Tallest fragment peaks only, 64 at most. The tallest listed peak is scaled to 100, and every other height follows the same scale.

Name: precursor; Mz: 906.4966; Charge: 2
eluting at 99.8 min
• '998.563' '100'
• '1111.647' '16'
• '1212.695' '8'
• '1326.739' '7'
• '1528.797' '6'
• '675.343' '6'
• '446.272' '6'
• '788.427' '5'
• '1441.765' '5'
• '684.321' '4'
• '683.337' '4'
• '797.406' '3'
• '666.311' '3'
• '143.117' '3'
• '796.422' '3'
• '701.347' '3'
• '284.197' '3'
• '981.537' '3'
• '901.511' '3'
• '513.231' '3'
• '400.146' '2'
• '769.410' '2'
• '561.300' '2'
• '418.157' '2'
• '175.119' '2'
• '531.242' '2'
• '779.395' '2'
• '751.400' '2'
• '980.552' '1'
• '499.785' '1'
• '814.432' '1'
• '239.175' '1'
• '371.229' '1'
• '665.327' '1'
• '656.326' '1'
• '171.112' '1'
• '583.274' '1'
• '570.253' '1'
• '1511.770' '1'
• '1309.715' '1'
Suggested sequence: GLLSDNTLPLLNDSALR (99%)
Modified residues: none | Molecular formula: C78H134N22O27 | Matched intensity: 91% | Cleavages seen: 13 of 16 | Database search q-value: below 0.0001 | From protein: SAM domain-containing protein (KIW84_052208, A0A9D4WM32) | Species: Pisum sativum | Precursor neutral mass: 1810.979 Da
Assignments:
998.563,y9
1111.647,y10
1212.695,y11
1326.739,y12
1528.797,y14
675.343,y6
446.272,y4
788.427,y7
1441.765,y13
684.321,b7-NH3
683.337,b7-H2O
797.406,b8-NH3
143.117,a2
796.422,b8-H2O
701.347,b7
284.197,b3
981.537,y9-NH3
901.511,y8
561.300,y5
418.157,internal SDNT
175.119,y1
980.552,y9-H2O
499.785,y9++
814.432,b8
371.229,b4
171.112,b2
583.274,b6-NH3
1511.770,y14-NH3
1309.715,y12-NH3

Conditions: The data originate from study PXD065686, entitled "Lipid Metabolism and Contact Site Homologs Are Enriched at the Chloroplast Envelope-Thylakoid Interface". Sample source (organism): Lathyrus oleraceus. Sample conditions: material: chloroplast membrane fraction; extract: sucrose gradient membrane fraction, in-gel tryptic digest. Protein digestion was performed with trypsin. Data were collected on Orbitrap Eclipse.